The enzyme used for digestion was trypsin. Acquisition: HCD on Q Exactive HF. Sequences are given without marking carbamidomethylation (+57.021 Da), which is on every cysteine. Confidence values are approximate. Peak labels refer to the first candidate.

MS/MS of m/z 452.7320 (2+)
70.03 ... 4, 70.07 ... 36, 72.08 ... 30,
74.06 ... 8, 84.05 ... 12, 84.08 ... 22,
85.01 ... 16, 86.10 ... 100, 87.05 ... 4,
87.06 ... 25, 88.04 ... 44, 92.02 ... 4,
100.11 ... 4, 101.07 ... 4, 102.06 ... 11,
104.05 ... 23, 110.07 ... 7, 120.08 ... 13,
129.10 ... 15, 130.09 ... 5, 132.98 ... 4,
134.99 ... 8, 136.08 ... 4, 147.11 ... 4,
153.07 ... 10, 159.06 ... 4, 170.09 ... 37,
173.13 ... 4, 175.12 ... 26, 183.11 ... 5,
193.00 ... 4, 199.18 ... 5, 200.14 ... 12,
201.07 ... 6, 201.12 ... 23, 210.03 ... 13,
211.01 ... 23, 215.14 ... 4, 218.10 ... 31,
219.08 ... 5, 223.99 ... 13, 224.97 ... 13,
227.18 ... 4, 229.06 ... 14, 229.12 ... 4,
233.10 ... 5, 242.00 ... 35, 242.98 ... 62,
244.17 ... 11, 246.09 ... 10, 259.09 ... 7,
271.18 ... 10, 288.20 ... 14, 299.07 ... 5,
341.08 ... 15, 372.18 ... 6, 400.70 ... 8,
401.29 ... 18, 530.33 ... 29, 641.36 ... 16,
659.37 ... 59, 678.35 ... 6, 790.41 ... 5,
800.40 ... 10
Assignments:
- y1, 175.12
- y2, 288.20
- y3, 401.29
- y4, 530.33
- y5, 659.37
- y6, 790.41
- b2, 246.09
- y2-NH3, 271.18
- y5-H2O, 641.36
- b2-NH3, 229.06
- a1, 87.06
- a2, 218.10
- internal-EEL, 372.18
- imm. E-H2O, 84.05
- imm. L/I, 86.10
- imm. E, 102.06
- imm. M, 104.05
Proposed peptides: {"NMEELIR": "99%"}
Mods: none; Theoretical neutral mass: 903.4484 Da; Mass error: +1.2 ppm; Explained intensity: 41%; Backbone bonds with an ion: 6 of 6; Precursor neutral mass: 903.449 Da